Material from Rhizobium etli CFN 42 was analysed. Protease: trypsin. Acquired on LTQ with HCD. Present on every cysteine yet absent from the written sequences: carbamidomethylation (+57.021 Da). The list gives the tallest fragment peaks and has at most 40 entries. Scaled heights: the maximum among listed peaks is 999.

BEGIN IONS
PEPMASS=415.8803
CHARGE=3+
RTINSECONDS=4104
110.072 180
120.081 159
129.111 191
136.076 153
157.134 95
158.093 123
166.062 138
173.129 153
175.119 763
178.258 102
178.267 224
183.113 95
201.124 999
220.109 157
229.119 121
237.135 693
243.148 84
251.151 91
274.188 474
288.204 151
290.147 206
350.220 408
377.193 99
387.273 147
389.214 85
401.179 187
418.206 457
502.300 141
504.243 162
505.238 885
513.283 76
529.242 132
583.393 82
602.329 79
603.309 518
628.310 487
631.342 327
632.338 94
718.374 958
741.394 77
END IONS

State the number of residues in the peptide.
10 residues in total.

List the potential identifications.
VHIYDLSQDR - confident

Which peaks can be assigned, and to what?
  175.119 y1
  290.147 y2
  418.206 y3
  505.238 y4
  237.135 b2
  350.220 b3
  513.283 b4
  628.310 b5
  741.394 b6
  158.093 y1-NH3
  401.179 y3-NH3
  173.129 internal-LS-CO
  183.113 internal-LS-H2O
  201.124 internal-LS
  229.119 internal-DL
  251.151 internal-HI
  529.242 internal-HIYD
  110.072 imm. H
  136.076 imm. Y

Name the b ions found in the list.
b2, b3, b4, b5 and b6.